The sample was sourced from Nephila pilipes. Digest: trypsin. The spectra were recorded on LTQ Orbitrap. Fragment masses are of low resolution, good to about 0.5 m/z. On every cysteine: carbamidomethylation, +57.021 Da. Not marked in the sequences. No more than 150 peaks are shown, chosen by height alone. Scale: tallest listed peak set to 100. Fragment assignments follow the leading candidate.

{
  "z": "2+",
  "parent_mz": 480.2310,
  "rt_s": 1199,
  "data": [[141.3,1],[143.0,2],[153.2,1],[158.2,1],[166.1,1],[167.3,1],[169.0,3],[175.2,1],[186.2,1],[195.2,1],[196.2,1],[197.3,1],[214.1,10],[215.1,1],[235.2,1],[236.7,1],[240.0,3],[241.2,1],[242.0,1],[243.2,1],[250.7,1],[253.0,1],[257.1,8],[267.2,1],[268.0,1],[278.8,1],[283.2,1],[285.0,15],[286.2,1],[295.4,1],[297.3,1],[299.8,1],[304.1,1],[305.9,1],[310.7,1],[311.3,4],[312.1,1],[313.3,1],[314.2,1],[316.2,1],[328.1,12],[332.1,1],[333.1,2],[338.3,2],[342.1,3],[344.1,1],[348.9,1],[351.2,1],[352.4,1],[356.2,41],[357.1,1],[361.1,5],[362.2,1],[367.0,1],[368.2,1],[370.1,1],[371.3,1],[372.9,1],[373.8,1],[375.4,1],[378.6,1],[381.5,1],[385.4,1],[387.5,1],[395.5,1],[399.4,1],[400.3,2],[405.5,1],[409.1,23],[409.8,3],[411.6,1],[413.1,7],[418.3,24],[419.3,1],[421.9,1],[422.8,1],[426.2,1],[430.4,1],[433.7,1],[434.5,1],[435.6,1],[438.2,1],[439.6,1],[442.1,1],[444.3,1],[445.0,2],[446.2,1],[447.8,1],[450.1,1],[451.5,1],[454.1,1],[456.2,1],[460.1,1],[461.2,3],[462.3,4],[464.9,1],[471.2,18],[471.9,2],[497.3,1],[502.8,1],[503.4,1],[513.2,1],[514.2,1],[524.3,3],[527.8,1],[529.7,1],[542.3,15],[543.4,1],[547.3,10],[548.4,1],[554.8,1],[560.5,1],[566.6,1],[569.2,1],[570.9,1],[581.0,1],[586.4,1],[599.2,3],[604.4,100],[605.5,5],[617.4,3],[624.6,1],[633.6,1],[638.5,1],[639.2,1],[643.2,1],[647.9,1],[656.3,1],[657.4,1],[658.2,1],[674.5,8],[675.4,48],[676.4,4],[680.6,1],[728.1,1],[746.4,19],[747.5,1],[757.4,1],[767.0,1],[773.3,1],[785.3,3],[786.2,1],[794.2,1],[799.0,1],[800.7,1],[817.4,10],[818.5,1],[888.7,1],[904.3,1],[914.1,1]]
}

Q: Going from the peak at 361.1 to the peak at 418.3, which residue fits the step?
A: That is a gap of 57.2, so it matches glycine (G) (residue mass 57.0).

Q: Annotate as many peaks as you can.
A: 361.1 y3; 418.3 y4; 547.3 y5; 604.4 y6; 675.4 y7; 746.4 y8; 817.4 y9; 409.1 y9++; 214.1 b3; 285.0 b4; 356.2 b5; 413.1 b6; 542.3 b7; 599.2 b8; 785.3 b10; 524.3 b7-H2O; 257.1 a4; 328.1 a5; 471.2 prec-H2O++; 357.1 b5 iso1; 362.2 y3 iso1; 419.3 y4 iso1; 543.4 b7 iso1; 548.4 y5 iso1; 605.5 y6 iso1; 676.4 y7 iso1; 747.5 y8 iso1; 786.2 b10 iso1; 818.5 y9 iso1

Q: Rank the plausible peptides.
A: AAAAAGEGGER, probability 0.99

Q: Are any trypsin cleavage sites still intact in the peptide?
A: Missed cleavages: none.

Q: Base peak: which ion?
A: m/z 604.4: y6, the last 6 residues (GEGGER), charge 1+.

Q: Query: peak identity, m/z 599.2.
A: The identity of the m/z 599.2 peak is b8: the first 8 residues (AAAAAGEG), charge 1+.